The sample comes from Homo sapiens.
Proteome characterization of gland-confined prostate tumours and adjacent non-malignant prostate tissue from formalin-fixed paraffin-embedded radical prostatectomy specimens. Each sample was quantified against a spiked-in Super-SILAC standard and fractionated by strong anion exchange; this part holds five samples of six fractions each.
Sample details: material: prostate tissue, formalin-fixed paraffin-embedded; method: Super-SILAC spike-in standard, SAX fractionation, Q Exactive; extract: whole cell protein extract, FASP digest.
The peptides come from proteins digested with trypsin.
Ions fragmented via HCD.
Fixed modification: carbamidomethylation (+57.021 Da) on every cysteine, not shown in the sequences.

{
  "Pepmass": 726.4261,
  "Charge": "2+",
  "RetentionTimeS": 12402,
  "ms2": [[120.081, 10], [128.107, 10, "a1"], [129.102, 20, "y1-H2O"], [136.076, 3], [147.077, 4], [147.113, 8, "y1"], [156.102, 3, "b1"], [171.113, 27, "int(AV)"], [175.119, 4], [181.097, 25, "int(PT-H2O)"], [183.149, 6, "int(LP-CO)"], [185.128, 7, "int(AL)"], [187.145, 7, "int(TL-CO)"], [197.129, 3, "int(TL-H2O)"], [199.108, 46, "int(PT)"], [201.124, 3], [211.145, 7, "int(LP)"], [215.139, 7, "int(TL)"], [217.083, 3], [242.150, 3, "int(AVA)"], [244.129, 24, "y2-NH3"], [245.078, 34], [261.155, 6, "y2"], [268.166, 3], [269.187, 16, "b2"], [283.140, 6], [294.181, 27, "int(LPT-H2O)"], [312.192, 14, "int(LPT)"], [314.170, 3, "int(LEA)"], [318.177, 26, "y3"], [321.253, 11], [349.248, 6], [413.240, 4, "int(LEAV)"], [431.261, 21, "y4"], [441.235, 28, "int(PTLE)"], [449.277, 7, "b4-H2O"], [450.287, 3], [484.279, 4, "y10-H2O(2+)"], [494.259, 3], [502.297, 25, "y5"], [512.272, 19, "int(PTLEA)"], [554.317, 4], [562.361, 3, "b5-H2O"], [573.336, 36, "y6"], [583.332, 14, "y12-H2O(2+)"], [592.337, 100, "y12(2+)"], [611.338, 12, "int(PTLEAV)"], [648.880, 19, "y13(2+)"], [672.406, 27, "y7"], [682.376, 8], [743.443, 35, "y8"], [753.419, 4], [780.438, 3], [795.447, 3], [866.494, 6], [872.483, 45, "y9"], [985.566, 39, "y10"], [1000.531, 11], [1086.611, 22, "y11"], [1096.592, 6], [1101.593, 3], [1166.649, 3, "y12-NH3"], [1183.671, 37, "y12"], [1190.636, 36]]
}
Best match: [Acetyl]-ILPTLEAVAALGNK 0.99
Chemical formula: C66H114N16O20
Share of listed intensity explained: 82%
Observed mass: 1450.838 Da
Residues the ladder does not order: none